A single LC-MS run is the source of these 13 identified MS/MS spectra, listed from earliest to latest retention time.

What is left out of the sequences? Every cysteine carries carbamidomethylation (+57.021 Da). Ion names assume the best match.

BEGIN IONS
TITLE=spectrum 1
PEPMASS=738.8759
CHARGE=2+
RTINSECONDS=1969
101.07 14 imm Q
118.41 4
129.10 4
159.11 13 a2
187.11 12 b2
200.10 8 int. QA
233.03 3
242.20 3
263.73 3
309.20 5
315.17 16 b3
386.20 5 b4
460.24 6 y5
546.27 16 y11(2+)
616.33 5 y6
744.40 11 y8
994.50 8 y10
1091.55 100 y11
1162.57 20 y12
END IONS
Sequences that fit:
1. SVQAPSYGARPVSSA (prob. 0.99)
Modifications: none
Elemental formula: C63H101N19O22
Intensity explained: 91%
Cleavages seen: 7 of 14
Protein: Keratin, type I cytoskeletal 18 (KRT18, P05783)
Protein's organism: Homo sapiens

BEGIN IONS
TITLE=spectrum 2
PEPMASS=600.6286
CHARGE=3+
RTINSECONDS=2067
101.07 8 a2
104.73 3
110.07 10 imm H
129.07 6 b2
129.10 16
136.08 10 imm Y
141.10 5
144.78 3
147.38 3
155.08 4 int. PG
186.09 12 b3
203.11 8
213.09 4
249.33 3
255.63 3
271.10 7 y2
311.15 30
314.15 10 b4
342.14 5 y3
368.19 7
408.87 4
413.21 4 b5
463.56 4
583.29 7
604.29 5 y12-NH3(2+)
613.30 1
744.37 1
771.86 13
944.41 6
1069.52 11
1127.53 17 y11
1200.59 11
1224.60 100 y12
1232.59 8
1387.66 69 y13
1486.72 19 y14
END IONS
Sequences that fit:
1. AGGQVYPGEASRVSVADH (prob. 0.90)
Modifications: none
Elemental formula: C76H118N24O27
Intensity explained: 65%
Cleavages seen: 8 of 17

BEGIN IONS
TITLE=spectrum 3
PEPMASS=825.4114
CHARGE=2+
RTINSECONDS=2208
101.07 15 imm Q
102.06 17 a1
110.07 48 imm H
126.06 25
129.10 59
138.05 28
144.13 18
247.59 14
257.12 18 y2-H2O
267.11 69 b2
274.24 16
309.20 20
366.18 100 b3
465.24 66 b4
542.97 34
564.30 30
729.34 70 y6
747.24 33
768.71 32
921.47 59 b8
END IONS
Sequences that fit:
1. [+42.0106]-SHVVVKNDPELDQQ (prob. 0.90)
Modifications: acetylation on the N-terminus
Elemental formula: C70H112N20O26
Intensity explained: 60%
Cleavages seen: 4 of 13
Protein: ATP-dependent RNA helicase DDX3Y (DDX3Y, O15523)
Protein's organism: Homo sapiens

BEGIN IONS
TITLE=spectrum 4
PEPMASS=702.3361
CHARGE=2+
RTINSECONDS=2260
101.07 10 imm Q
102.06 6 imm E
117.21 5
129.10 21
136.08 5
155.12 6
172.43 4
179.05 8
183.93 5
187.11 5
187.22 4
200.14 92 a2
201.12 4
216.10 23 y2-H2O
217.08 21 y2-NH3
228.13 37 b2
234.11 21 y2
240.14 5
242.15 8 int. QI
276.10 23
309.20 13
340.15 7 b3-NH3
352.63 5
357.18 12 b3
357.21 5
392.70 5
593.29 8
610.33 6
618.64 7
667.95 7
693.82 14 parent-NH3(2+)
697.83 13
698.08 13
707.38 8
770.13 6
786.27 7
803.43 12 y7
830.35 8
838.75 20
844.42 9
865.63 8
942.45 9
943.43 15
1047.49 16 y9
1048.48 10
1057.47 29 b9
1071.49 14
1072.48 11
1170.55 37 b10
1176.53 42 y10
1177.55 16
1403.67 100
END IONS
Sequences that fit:
1. NIEDEAKEQIQS (prob. 0.90)
Modifications: none
Elemental formula: C57H94N16O25
Intensity explained: 48%
Cleavages seen: 5 of 11
Protein: Aspartyl/asparaginyl beta-hydroxylase (ASPH, Q12797)
Protein's organism: Homo sapiens

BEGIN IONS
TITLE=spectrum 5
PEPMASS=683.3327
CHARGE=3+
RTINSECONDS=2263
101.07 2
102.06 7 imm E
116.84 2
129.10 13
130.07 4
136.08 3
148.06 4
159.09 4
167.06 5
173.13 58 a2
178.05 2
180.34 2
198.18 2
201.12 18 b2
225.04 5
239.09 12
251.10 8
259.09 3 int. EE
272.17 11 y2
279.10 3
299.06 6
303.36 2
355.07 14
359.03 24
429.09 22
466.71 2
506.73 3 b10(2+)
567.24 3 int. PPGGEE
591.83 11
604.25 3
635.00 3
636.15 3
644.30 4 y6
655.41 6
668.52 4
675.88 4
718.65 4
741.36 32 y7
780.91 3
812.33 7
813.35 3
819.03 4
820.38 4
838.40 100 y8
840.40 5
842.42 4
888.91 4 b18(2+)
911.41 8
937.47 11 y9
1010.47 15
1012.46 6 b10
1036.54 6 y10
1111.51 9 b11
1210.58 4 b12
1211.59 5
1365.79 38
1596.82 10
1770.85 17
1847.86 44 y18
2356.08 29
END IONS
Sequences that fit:
1. TVAGTCVDHAVVPPGGEEPR (prob. 0.90)
Modifications: only the fixed ones
Elemental formula: C86H138N26O30S
Intensity explained: 49%
Cleavages seen: 7 of 19
Protein: Ephrin type-A receptor 2 (EPHA2, P29317)
Protein's organism: Homo sapiens

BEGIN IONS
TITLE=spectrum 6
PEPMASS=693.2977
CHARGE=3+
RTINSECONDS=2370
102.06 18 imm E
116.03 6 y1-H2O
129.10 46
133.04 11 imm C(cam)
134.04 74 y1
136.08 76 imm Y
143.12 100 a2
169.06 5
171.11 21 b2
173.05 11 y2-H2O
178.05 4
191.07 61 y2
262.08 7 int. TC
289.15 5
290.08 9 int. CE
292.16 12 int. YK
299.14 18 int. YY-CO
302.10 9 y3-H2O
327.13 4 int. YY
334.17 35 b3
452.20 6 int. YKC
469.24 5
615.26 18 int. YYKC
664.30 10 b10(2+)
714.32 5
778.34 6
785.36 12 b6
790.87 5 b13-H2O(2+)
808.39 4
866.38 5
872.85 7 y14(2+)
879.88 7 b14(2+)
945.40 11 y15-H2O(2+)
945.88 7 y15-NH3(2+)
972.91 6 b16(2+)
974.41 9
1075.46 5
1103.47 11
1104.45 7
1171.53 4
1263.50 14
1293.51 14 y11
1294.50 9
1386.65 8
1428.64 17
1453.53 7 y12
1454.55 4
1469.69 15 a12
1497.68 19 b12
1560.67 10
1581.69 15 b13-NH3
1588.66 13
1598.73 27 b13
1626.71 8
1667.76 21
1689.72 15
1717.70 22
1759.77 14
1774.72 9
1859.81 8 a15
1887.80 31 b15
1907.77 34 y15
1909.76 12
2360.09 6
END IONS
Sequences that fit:
1. GIYYKCPCERGLTCEGD (prob. 0.99)
Modifications: only the fixed ones
Elemental formula: C86H132N24O30S3
Intensity explained: 71%
Cleavages seen: 10 of 16
Protein: Colipase (CLPS, P04118)
Protein's organism: Homo sapiens

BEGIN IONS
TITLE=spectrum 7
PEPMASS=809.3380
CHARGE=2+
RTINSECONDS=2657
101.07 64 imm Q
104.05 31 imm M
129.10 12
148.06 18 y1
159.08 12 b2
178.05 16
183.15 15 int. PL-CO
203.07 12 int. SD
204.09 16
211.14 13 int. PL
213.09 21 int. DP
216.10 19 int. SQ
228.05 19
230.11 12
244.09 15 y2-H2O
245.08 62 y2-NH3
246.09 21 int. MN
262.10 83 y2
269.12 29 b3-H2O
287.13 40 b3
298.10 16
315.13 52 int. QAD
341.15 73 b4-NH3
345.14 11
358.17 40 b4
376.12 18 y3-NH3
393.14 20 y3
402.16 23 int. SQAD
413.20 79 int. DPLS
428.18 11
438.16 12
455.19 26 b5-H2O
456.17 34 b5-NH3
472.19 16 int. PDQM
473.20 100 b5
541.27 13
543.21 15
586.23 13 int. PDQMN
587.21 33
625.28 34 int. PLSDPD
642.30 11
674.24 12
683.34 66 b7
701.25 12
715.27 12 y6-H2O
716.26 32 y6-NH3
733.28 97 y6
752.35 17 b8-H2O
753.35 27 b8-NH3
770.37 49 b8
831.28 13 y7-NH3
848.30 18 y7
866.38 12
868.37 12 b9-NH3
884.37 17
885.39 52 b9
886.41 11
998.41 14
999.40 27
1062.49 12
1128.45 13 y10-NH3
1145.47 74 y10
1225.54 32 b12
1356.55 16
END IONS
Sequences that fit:
1. ASQADPLSDPDQMNE (prob. 0.99)
Modifications: none
Elemental formula: C64H100N18O29S
Intensity explained: 82%
Cleavages seen: 10 of 14
Protein: Pro-glucagon (GCG, P01275)
Protein's organism: Homo sapiens

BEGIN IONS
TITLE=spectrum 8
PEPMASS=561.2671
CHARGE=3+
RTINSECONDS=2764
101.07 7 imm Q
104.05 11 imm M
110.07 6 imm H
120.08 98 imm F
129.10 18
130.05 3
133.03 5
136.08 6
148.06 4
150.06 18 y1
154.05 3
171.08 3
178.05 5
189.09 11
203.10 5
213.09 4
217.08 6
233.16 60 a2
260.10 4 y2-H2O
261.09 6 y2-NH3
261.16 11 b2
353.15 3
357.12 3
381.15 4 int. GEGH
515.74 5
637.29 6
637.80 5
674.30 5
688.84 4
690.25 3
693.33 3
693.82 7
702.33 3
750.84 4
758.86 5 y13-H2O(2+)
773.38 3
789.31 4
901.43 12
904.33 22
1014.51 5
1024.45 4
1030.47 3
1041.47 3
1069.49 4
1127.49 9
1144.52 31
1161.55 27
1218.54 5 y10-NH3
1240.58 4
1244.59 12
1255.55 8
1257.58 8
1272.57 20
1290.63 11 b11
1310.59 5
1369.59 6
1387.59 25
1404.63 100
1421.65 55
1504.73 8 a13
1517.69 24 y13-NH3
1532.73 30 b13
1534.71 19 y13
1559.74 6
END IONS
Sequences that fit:
1. FLGEGHHRVQENQM (prob. 0.90)
Modifications: none
Elemental formula: C71H108N24O22S
Intensity explained: 39%
Cleavages seen: 4 of 13
Protein: Secretogranin-1 (CHGB, P05060)
Protein's organism: Homo sapiens

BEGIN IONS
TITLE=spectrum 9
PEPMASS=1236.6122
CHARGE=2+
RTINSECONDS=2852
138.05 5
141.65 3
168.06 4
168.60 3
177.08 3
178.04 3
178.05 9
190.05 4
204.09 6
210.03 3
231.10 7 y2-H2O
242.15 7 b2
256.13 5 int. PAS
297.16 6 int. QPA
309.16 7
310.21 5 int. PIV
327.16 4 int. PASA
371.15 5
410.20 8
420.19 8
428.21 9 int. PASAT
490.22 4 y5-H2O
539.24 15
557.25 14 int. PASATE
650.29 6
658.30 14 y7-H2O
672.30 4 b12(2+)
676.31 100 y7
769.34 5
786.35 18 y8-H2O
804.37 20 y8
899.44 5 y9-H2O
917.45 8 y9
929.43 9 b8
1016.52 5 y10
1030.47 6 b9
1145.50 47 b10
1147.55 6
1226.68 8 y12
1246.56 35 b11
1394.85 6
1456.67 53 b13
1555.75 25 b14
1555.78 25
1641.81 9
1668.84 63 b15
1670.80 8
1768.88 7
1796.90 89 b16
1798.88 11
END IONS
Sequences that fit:
1. LQSDEREATDTPIVIQPASATET (prob. 0.90)
Modifications: none
Elemental formula: C103H170N28O42
Intensity explained: 77%
Cleavages seen: 10 of 22

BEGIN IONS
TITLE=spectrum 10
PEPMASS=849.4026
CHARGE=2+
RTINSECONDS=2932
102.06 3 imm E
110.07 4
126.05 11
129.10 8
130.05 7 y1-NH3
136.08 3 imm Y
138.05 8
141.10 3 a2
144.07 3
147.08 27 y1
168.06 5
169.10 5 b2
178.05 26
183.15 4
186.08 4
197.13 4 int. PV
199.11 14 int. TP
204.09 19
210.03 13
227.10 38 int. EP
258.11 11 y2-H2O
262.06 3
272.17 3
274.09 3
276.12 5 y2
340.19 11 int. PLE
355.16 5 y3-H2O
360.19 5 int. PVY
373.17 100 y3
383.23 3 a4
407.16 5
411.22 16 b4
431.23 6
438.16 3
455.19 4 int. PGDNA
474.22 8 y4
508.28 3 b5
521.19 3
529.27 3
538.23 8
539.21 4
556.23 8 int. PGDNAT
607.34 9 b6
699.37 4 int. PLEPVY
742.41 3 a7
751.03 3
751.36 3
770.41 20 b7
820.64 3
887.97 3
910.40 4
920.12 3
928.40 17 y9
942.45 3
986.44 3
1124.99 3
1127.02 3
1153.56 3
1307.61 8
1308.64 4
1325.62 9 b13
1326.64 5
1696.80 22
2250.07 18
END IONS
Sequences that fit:
1. APLEPVYPGDNATPEQ (prob. 0.99)
Modifications: none
Elemental formula: C75H112N18O27
Intensity explained: 59%
Cleavages seen: 9 of 15
Protein: Pancreatic polypeptide prohormone (PPY, P01298)
Protein's organism: Homo sapiens

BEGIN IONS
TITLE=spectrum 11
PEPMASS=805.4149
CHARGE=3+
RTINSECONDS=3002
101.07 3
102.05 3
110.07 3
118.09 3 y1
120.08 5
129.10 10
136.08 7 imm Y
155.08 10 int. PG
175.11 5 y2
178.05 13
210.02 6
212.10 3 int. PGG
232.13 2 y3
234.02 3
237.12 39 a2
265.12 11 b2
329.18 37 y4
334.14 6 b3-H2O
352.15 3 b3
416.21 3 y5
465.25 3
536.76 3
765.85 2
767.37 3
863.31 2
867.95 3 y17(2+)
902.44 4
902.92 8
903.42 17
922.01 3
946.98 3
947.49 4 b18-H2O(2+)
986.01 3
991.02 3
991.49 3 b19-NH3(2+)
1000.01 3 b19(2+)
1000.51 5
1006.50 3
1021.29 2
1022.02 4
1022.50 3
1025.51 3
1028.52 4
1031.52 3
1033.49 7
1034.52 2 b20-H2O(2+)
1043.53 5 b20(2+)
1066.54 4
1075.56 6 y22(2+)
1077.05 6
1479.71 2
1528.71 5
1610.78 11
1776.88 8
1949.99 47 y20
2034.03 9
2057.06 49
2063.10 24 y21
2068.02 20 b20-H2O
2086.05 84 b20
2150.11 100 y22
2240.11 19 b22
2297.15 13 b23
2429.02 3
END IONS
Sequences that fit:
1. TYSLGSALRPSTSRSLYASSPGGV (prob. 0.90)
Modifications: none
Elemental formula: C104H168N30O36
Intensity explained: 67%
Cleavages seen: 9 of 23
Protein: Vimentin (VIM, P08670)
Protein's organism: Homo sapiens

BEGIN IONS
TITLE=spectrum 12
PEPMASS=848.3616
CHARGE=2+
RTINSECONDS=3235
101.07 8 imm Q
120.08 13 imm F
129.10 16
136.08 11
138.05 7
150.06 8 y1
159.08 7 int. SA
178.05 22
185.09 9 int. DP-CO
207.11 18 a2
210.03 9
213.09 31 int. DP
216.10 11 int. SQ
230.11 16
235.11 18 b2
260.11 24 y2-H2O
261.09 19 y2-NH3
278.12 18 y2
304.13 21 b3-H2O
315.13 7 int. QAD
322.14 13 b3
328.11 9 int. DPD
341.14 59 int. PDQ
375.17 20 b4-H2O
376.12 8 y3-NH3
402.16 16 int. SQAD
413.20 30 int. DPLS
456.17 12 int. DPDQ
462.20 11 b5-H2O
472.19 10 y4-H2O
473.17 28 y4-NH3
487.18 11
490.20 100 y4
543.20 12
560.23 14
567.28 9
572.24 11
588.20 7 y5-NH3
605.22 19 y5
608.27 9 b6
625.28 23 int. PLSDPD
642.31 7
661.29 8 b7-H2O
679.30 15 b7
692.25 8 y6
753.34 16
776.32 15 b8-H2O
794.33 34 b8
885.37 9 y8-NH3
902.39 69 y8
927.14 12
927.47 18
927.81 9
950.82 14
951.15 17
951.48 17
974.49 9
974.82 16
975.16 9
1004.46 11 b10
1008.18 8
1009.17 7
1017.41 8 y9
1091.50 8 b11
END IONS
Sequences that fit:
1. SFSASQADPLSDPDQM (prob. 0.99)
Modifications: none
Elemental formula: C70H106N18O29S
Intensity explained: 72%
Cleavages seen: 10 of 15
Protein: Pro-glucagon (GCG, P01275)
Protein's organism: Homo sapiens

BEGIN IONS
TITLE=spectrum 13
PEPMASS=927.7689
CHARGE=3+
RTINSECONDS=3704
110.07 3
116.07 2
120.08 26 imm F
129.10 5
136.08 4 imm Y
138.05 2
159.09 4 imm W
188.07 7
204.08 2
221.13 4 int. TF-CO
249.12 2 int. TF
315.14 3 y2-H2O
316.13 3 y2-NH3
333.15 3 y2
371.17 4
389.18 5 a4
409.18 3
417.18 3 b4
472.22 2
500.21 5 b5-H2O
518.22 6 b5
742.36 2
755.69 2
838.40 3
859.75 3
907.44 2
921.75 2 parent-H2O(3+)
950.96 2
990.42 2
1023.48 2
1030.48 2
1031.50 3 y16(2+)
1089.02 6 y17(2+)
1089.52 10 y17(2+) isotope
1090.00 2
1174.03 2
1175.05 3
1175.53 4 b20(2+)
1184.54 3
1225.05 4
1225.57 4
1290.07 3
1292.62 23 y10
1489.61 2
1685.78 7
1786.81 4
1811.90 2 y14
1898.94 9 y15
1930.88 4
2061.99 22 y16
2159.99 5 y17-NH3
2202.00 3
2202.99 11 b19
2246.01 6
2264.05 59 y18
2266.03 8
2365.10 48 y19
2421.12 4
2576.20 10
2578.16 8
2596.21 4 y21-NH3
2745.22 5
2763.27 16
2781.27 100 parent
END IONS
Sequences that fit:
1. [-17.0265]-QGTFTSDYSKYLDSRRAQDFVQW (prob. 0.90)
Modifications: cyclisation to pyroglutamate on the N-terminus
Elemental formula: C125H177N33O40
Intensity explained: 72%
Cleavages seen: 10 of 22

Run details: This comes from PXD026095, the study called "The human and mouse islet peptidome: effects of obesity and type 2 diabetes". The study covers Homo sapiens and Mus musculus. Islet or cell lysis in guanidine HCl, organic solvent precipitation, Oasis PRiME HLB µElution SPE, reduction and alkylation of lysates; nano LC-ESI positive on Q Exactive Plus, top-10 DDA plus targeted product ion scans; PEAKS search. Enzyme field: none; sample not digested.